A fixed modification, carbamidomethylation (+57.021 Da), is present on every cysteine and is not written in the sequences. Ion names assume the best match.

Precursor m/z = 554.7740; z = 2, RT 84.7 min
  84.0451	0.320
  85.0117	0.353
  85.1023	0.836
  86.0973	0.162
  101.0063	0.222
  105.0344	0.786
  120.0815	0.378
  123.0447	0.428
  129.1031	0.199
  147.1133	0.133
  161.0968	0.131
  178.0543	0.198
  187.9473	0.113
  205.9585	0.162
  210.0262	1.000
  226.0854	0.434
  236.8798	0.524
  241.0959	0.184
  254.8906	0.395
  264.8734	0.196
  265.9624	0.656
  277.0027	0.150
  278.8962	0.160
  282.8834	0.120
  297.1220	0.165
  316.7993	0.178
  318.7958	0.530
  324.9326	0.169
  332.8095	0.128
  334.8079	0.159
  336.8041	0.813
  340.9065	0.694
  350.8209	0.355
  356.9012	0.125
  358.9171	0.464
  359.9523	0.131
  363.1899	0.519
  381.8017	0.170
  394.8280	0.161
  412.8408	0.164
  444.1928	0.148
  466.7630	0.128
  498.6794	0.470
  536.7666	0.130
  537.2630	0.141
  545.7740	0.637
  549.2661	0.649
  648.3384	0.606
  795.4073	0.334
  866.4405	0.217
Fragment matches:
147.11	y1 +K
363.19	y3 +SE
549.27	y4 +W
648.34	y5 +V
795.41	y6 +F
866.44	y7 +A
129.10	y1-H2O
226.09	b2-NH3
297.12	b3-NH3
444.19	b4-NH3
545.77	precursor-H2O^2+
84.05	Imm-E-H2O
120.08	Imm-F
What it could be: {"QNAFVWSEK": "99%"}
PTMs: none; Chemical formula: C51H73N13O15; Precursor mass error: -1.3 ppm; Matched intensity: 29%; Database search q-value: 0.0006; Precursor neutral mass: 1107.533 Da

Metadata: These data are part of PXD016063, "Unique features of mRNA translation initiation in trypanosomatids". Species listed for the study: Leishmania tarentolae and Trypanosoma cruzi strain CL Brener. Enzyme used for proteolysis: trypsin. Run on Q Exactive.